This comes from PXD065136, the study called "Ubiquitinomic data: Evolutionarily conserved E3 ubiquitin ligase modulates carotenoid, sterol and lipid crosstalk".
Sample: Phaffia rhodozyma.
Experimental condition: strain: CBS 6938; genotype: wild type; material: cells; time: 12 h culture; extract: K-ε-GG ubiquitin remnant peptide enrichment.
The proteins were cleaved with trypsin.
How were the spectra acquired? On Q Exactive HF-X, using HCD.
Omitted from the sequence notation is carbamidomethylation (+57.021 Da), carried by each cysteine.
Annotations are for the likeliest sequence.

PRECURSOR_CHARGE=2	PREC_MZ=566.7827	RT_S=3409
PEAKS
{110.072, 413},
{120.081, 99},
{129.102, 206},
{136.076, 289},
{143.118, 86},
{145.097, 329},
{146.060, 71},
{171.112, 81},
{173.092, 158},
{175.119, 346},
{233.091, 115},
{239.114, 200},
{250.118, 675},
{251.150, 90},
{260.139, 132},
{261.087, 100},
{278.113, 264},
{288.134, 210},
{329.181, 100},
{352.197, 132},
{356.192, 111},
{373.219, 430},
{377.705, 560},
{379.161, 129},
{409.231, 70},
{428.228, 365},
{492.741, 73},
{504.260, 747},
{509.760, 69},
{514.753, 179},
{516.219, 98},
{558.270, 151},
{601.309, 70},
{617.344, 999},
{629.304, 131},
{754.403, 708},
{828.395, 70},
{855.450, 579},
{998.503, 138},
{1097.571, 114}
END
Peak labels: 110.072: Imm-H, 136.076: Imm-Y, 175.119: y1, 239.114: internal TH, 250.118: a2, 251.150: internal HL, 261.087: b2-17, 278.113: b2, 352.197: internal THL, 356.192: y3-17, 373.219: y3, 377.705: y6^2, 379.161: b3, 428.228: y7^2, 504.260: y4, 509.760: y8^2, 516.219: b4, 558.270: prec-17^2, 601.309: a5, 617.344: y5, 629.304: b5, 754.403: y6, 855.450: y7
Proposed peptide: NYTHLMPTR
Probability: 0.99
Competing matches: none
PTMs: none; Elemental formula: C49H77N15O14S; Monoisotopic mass: 1131.5495 Da; Matched intensity: 77%; Bonds covered: 7 of 8; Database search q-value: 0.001; Protein match: 60S ribosomal protein L27 (A0A0F7SI52); Termini: one end was not made by the enzyme